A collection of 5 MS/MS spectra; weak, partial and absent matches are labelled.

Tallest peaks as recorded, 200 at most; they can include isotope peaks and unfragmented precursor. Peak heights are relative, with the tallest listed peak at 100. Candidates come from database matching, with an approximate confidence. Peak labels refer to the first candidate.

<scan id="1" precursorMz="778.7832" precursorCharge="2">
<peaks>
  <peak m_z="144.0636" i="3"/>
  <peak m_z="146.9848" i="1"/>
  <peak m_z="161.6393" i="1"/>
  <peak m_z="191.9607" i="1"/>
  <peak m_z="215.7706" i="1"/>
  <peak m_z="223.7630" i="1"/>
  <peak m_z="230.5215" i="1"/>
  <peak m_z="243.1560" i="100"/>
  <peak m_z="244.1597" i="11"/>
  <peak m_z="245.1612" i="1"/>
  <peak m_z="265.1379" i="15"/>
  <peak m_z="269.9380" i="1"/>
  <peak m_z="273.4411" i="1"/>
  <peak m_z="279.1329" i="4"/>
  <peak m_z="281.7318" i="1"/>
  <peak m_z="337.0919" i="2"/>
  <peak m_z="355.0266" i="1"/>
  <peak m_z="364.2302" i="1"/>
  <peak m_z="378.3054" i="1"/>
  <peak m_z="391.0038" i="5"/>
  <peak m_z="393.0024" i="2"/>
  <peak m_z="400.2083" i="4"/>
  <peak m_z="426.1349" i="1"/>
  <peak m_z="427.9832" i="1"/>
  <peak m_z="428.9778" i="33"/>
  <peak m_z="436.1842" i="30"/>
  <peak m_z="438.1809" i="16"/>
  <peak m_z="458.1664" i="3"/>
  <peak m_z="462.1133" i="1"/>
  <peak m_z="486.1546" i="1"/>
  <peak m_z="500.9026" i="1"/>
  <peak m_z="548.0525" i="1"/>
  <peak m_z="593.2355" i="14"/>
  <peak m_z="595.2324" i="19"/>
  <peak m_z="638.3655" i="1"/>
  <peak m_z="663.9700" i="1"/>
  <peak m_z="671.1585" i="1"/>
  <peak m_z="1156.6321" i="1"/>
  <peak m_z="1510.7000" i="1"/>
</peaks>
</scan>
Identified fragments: -
Top hit: unknown
Neutral mass: 1555.552 Da

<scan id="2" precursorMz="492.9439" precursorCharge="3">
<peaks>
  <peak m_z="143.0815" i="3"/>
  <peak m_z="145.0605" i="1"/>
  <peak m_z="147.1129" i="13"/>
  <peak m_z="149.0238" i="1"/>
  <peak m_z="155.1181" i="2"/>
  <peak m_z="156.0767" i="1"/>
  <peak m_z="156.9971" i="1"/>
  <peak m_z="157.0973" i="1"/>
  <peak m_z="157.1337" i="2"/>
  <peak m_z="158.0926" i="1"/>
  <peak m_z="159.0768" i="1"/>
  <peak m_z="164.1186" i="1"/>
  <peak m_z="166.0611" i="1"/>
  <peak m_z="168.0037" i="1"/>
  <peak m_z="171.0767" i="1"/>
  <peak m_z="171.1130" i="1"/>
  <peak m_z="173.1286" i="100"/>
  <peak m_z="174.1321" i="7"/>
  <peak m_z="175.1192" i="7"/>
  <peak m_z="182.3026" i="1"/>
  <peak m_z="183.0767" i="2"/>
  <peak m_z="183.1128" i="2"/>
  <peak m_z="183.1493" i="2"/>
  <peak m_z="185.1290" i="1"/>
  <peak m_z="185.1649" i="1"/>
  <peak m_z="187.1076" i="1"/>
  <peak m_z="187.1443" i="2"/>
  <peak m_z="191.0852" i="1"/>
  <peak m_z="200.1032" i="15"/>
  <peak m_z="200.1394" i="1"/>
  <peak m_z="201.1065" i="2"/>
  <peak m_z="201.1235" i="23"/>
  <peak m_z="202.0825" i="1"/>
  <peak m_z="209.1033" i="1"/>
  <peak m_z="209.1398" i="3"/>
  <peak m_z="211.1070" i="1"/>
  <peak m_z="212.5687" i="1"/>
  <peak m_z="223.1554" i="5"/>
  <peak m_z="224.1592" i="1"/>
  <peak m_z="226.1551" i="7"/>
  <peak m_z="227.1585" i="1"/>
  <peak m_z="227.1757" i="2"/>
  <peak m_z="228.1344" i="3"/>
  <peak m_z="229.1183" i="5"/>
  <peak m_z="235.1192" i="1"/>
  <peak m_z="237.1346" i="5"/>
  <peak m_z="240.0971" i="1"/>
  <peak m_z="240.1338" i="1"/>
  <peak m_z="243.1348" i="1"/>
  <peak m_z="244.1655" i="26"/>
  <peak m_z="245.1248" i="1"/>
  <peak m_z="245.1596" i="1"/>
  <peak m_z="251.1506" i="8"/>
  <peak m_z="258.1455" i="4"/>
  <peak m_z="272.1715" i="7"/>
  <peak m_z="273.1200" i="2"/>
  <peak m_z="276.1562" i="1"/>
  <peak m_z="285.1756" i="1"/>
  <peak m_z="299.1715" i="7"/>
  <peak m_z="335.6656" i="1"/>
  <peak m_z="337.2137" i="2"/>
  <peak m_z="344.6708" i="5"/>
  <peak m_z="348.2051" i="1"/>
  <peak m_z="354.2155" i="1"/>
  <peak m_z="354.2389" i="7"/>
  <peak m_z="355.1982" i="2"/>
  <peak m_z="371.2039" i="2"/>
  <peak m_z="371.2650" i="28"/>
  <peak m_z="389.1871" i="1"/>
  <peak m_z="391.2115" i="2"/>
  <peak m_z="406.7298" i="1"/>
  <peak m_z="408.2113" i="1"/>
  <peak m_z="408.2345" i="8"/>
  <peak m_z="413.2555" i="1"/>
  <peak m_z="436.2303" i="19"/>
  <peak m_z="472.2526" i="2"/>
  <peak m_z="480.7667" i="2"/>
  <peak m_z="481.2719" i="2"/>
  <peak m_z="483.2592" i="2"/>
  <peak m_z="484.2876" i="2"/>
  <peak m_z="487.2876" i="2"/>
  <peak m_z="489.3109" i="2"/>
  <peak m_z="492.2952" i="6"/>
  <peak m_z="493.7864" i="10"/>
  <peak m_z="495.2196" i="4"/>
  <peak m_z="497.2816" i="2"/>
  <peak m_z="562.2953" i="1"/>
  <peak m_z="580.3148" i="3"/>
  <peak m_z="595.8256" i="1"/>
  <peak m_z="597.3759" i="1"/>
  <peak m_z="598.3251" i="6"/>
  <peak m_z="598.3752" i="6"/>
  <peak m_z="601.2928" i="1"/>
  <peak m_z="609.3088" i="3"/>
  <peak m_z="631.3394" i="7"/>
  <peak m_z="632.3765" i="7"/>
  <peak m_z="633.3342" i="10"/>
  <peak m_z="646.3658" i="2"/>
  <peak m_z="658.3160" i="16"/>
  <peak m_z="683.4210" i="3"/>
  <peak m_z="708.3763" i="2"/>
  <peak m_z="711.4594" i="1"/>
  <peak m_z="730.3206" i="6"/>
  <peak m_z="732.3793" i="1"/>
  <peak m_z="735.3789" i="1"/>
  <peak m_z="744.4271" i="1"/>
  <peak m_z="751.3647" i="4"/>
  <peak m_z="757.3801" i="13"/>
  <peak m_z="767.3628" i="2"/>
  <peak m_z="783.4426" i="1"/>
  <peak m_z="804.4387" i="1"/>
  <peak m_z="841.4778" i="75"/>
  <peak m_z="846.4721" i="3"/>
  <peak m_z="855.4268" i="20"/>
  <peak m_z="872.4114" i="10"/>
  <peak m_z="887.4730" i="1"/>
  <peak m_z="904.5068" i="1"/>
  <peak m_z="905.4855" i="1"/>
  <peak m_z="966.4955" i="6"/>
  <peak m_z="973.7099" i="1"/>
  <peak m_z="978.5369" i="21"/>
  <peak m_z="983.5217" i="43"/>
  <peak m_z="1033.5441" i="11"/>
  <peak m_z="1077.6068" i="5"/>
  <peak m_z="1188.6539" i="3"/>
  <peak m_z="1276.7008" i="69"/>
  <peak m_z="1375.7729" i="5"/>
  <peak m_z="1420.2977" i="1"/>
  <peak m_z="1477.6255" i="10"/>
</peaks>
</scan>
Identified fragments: -
Top hit: no peptide assigned
Neutral mass: 1475.810 Da

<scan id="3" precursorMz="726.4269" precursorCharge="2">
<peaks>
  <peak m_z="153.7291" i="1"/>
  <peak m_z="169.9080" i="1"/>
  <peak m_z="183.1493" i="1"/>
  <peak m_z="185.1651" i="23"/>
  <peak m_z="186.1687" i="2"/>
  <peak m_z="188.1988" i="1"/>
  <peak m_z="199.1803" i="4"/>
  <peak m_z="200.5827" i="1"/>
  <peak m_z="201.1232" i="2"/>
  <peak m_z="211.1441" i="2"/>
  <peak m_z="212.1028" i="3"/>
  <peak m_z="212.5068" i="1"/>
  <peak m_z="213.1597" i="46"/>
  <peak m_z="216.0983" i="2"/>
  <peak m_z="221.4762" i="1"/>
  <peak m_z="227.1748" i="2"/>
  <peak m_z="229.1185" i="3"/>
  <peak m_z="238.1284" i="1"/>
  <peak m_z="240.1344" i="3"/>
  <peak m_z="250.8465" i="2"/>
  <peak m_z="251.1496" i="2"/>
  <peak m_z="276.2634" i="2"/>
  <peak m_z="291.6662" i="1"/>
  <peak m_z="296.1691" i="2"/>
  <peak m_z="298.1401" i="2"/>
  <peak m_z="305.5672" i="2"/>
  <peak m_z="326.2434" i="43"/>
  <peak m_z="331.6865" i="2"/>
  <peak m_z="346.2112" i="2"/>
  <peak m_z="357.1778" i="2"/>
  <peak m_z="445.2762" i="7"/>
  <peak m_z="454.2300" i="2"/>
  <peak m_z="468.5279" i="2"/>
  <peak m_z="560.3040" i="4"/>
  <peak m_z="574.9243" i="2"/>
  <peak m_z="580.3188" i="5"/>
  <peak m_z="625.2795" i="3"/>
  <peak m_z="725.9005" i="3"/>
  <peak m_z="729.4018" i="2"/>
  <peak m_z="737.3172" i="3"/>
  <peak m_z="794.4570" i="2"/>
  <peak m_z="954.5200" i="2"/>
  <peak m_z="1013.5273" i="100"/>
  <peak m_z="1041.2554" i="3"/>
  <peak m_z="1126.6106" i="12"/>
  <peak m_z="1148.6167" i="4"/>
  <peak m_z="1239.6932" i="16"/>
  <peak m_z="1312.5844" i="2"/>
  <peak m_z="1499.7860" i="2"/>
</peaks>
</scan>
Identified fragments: -
Top hit: unknown
Neutral mass: 1450.839 Da

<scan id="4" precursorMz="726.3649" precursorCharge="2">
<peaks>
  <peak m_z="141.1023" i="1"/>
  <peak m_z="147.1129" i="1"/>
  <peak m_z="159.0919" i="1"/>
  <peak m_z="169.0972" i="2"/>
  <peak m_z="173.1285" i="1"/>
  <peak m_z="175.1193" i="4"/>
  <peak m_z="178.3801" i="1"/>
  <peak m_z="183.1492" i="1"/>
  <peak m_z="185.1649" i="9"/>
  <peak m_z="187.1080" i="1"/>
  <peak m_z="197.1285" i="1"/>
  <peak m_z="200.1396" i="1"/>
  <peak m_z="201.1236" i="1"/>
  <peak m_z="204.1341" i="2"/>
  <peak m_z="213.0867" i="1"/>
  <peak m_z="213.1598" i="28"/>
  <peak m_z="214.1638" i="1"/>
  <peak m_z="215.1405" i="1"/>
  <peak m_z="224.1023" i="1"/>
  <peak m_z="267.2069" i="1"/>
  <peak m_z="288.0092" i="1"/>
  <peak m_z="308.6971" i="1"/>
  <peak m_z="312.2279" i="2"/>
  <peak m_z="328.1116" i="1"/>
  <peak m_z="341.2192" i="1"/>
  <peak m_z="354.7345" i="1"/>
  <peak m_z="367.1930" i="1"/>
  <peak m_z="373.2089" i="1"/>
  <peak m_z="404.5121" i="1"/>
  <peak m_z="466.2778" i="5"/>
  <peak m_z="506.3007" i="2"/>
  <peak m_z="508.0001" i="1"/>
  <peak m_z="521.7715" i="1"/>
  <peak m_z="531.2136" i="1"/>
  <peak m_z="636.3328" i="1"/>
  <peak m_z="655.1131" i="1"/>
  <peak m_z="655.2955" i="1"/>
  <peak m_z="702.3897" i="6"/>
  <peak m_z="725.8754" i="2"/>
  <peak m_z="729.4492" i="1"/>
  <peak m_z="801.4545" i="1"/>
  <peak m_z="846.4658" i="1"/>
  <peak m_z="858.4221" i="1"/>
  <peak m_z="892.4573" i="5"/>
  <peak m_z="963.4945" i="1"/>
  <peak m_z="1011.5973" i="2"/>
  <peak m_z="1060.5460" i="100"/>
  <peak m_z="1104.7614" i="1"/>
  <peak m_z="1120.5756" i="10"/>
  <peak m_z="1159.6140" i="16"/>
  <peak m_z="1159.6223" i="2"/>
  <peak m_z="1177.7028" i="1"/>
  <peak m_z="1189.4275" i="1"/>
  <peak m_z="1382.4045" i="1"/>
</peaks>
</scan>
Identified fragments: -
Top hit: no confident match
Neutral mass: 1450.715 Da

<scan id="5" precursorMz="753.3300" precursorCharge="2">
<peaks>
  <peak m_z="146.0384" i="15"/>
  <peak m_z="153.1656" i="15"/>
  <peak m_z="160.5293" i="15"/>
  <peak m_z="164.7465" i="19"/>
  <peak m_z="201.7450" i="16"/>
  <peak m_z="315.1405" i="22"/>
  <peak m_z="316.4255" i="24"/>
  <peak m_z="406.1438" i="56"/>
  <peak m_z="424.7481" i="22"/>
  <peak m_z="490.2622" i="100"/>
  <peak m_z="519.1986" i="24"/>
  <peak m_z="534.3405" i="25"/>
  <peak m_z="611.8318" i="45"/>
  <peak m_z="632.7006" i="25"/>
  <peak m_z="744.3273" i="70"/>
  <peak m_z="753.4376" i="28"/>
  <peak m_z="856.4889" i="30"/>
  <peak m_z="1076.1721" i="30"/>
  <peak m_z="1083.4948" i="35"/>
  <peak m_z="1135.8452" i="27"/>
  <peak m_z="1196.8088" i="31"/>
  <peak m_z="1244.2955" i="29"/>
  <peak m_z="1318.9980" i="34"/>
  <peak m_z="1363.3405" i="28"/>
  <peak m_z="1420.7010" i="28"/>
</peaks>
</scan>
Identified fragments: -
Top hit: unassigned
Neutral mass: 1504.645 Da

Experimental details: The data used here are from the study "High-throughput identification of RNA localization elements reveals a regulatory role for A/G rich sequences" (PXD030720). Sample origin: Mus musculus. Proteins were digested with trypsin. The instrument was Q Exactive HF. Processing: isotope clusters collapsed and converted to charge 1; other peaks left as measured.